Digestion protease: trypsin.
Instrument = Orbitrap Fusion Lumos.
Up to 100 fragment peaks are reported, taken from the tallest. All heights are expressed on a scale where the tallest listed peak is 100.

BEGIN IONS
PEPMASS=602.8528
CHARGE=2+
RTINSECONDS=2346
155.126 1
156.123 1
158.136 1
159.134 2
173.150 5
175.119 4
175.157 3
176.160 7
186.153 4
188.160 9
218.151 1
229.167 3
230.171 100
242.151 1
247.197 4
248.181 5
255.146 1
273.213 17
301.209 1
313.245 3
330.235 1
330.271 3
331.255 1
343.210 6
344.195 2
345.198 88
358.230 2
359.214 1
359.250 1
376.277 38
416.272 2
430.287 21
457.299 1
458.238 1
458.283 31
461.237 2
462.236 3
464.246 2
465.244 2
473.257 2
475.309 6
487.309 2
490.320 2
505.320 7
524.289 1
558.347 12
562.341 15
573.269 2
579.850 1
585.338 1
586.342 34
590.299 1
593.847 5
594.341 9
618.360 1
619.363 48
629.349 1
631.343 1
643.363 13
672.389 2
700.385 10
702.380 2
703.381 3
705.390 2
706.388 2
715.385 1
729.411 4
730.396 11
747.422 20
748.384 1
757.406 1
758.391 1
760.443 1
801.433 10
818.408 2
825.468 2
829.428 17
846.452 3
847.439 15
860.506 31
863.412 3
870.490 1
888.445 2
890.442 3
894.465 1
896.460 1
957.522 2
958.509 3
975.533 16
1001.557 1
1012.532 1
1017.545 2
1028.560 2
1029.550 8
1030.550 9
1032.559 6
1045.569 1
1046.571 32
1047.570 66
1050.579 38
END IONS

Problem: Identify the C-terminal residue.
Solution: It is lysine (K).

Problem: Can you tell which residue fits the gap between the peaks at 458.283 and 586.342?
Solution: The difference is 128.059, which corresponds to glutamine (Q), residue mass 128.059.

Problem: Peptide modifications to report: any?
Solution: Yes, the peptide is modified: a TMT 6/10/11-plex tag on the N-terminus and a TMT 6/10/11-plex tag on K7.

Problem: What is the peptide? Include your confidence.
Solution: (+229.16)-DLQGGEK(+229.16)
Match confidence: 99%
Lower-ranked matches: none

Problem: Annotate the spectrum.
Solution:
230.171  tag ion
345.198  b1
619.363  y4
376.277  y1
586.342  b3
860.506  y6
458.283  b2
430.287  a2
747.422  y5
829.428  b6
562.341  y3
643.363  b4
558.347  a3
730.396  y5-NH3
801.433  a6
700.385  b5
594.341  precursor-NH3(2+)
505.320  y2
593.847  precursor-H2O(2+)
729.411  y5-H2O
672.389  a5
487.309  y2-H2O
242.151  internal-LQ
359.250  y1-NH3

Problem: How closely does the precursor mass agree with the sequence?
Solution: The theoretical value, m/z 602.8505, yields a relative error of +3.8 ppm.

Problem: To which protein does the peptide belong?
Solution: Synaptotagmin-2 (Syt2, P46097), residues 262 to 268 (other genes whose proteins hold it: 1).

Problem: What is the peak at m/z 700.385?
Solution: That's b5 at m/z 700.385, in other words the first 5 residues (DLQGG), charge 1+.

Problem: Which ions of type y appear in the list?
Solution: y1, y2, y3, y4, y5 and y6.